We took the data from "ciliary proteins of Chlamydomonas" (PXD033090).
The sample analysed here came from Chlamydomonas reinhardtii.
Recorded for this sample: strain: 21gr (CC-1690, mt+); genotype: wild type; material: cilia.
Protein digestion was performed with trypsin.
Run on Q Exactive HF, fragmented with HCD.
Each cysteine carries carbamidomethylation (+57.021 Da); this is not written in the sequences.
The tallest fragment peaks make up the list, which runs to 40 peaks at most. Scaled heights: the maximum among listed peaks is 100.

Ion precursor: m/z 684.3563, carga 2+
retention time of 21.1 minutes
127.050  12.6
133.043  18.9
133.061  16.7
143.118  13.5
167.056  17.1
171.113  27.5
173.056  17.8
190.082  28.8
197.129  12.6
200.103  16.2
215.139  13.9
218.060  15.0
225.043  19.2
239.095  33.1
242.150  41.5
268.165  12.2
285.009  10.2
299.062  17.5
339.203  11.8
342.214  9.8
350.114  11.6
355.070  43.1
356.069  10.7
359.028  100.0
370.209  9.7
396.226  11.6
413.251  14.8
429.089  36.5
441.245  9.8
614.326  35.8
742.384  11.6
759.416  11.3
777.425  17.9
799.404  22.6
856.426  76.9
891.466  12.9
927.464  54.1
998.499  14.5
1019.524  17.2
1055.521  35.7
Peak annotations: [(143.12, "a(2)"), (171.11, "b(2)"), (200.10, "AAG internal"), (242.15, "b(3)"), (342.21, "a(5)"), (370.21, "b(5)"), (413.25, "a(6)"), (441.25, "b(6)"), (614.33, "y(6)"), (742.38, "y(8)"), (799.40, "y(9)"), (856.43, "y(10)"), (927.46, "y(11)"), (998.50, "y(12)"), (1055.52, "y(13)")]
What it could be:
#1 GLAAGAAGGGAPTGPSR | 99%
Mods: none
Elemental formula: C56H94N20O20
Monoisotopic mass: 1366.6953 Da
Error: +2.0 ppm
Backbone bonds with an ion: 9 of 16
Species: Chlamydomonas reinhardtii
Order not fixed by the main ion series: G1-L2, G10-A11, P12-R17